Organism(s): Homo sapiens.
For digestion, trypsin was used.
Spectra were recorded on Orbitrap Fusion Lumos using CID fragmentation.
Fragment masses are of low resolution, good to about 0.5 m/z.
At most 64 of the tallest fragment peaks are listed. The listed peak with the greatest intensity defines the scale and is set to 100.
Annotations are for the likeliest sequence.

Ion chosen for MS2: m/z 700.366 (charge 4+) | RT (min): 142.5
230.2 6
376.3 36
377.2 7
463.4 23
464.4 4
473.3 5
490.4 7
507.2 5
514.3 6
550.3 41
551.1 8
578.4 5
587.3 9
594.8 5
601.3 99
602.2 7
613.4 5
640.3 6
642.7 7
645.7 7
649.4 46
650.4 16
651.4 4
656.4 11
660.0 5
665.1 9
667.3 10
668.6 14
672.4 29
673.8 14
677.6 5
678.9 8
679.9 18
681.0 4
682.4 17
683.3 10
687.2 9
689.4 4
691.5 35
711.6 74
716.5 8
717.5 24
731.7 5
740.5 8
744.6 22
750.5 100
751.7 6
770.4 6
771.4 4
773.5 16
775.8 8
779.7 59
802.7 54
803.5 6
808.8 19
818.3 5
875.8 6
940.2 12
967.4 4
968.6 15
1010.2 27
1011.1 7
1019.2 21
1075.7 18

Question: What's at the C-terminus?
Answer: K, that is, lysine.

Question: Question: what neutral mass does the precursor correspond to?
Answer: 2797.435 Da, calculated as (m/z − 1.00728) × 4.

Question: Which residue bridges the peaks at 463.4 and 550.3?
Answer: Taking the difference yields 86.9, in agreement with serine (S), residue mass 87.0.

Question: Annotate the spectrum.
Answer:
376.3: y1 +K(+229.16)
463.4: y2 +S
550.3: y3 +S
649.4: y4 +V
587.3: b3 +(+229.16)-LDE
716.5: b10^2+
940.2: b14^2+
968.6: b15^2+ +G
1019.2: b16^2+ +T
1075.7: b17^2+ +I
744.6: y5-18
1010.2: b16-18^2+
377.2: y1 iso1
464.4: y2 iso1
650.4: y4 iso1

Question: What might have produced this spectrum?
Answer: (+229.16)-LDEHDFLGQFSC(+57.02)SLGTIVSSK(+229.16)
Confidence: 99%

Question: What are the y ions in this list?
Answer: y1, y2, y3 and y4.